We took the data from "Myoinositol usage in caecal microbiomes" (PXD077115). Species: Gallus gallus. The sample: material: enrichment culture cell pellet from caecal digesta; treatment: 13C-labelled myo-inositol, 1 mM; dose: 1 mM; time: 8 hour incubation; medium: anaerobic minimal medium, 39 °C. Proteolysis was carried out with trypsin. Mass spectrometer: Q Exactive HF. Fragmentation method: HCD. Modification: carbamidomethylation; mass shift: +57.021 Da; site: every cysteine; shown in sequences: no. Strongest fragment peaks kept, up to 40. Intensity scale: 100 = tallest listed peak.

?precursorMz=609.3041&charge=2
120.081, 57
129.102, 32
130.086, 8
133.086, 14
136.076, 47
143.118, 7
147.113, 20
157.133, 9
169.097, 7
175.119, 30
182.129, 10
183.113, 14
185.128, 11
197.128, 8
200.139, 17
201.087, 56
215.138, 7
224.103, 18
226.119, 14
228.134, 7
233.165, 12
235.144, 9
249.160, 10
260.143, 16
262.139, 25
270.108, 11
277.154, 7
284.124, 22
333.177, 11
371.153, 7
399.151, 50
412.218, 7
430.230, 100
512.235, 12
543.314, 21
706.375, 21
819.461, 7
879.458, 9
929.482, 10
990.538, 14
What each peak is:
430.23 → y4+
201.09 → internal-AE
399.15 → b4+
136.08 → Y immonium
129.10 → y1-H2O+
262.14 → y2+
284.12 → internal-PAD
706.38 → y6+
543.31 → y5+
147.11 → y1+
512.24 → b5+
270.11 → b3+
333.18 → y3+
249.16 → internal-LY-CO
130.09 → y1-NH3+
819.46 → y7+
277.15 → internal-LY
412.22 → y4-H2O+
169.10 → internal-PA
Best candidate: (pyro)-QSAELYLPADK
ID confidence: confident, 99%
Other possibilities: none in contention
Chemical formula: C55H84N12O19
Calculated monoisotopic mass: 1216.5976 Da
Mass error: -3.2 ppm
Matched intensity: 61%
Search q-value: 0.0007
Protein match: Maltase-glucoamylase (MGAM, A0A8V0XE23)
Neutral mass: 1216.594 Da